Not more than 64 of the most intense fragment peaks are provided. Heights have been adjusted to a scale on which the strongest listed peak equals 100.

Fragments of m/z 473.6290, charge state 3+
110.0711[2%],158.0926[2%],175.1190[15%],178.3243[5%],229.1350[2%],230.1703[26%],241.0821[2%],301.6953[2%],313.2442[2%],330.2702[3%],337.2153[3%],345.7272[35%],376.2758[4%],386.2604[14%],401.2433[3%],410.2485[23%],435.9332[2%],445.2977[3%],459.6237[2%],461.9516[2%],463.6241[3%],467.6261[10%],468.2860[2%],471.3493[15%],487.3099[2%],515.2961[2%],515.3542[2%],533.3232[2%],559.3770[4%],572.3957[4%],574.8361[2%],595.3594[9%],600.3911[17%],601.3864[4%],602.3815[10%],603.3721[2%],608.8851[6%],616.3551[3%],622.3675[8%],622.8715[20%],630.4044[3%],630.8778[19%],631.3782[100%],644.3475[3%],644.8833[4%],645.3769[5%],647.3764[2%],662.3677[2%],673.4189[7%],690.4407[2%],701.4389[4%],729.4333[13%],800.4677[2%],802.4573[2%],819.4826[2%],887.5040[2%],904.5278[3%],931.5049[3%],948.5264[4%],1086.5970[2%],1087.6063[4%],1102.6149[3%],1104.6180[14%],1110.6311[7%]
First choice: LK(+229.16)EEASK(+229.16)R
How sure: high, 99%
Runners-up: nothing close
Formula: C56[13C]8H113N15[15N]2O18 | Error: -0.5 ppm | Intensity explained: 44% | Cleavages seen: 7 of 7 | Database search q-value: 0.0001 | Protein: Structural maintenance of chromosomes protein 1A (SMC1A, Q14683) | Measured neutral mass: 1417.865 Da | Residues whose order the peaks leave open: none
Interpreted peaks: 175.1190 = y1, 690.4407 = y4, 345.7272 = y4^2, 819.4826 = y5, 410.2485 = y5^2, 948.5264 = y6, 435.9332 = y7^3, 471.3493 = b2, 600.3911 = b3, 729.4333 = b4, 800.4677 = b5, 887.5040 = b6, 158.0926 = y1-17, 515.3542 = y2-17, 602.3815 = y3-17, 301.6953 = y3-17^2, 673.4189 = y4-17, 337.2153 = y4-17^2, 802.4573 = y5-17, 401.2433 = y5-18^2, 931.5049 = y6-17, 644.8833 = y7-17^2, 572.3957 = a3, 701.4389 = a4, 467.6261 = p-18^3, 645.3769 = EASK(+229.16) internal, 230.1703 = tag ion

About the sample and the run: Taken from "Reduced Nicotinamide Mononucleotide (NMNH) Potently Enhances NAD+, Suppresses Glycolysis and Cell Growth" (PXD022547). Species sampled: Homo sapiens. Proteins extracted in 8 M urea, reduced, alkylated, trypsin digested 14 h, TMT sixplex labelled, pooled, desalted, HPLC fractionated; nano-LC-MS/MS on Orbitrap Fusion Lumos in data-dependent acquisition. Conditions of this sample: material: cultured cells. The peptides result from digestion with trypsin. Note that the data were acquired on Orbitrap Fusion Lumos with HCD fragmentation.